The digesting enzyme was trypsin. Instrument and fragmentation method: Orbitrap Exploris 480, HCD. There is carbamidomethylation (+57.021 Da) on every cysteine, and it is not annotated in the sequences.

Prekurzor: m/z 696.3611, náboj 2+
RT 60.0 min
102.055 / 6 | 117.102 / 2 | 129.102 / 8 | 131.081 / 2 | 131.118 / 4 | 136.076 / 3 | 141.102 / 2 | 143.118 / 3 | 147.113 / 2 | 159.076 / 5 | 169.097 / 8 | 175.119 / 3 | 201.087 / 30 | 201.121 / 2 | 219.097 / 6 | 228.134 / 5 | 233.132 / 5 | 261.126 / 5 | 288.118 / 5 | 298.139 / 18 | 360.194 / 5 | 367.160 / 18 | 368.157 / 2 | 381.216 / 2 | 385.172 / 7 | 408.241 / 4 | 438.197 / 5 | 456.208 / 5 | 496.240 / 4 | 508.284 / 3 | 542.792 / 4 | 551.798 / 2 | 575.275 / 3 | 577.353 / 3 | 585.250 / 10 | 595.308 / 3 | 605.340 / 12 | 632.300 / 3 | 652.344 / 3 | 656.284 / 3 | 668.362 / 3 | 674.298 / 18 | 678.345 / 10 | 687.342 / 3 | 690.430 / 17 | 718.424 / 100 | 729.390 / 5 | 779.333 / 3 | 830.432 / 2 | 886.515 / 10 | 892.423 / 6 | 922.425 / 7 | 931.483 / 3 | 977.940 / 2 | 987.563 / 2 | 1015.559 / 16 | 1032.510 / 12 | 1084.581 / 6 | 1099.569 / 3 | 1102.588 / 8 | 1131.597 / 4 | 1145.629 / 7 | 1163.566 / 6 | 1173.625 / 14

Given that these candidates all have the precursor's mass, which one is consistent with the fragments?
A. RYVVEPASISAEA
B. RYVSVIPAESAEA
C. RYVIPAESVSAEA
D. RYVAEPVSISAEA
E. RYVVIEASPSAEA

Candidate B, RYVSVIPAESAEA. Matched b and y ions stand at 6 for A, 11 for B, 6 for C, 6 for D and 7 for E.

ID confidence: 0.99
Marked peaks: b6 (718.424); y2-H2O (201.087); int. PAE (298.139); y7 (674.298); a6 (690.430); b9 (1015.559); b11 (1173.625); b5 (605.340); b8 (886.515); int. PAESAE (585.250); b10 (1102.588); int. PA (169.097); a11 (1145.629); int. PAES (385.172); imm(E) (102.055); y2 (219.097); b10-H2O (1084.581); int. SA (159.076); int. AES (288.118); int. PAESA (456.208); b7++ (408.241); b10-H2O++ (542.792); imm(Y) (136.076); b9++ (508.284); y7-H2O (656.284); int. PA-CO (141.102); int. SA-CO (131.081); a9 (987.563); b10++ (551.798)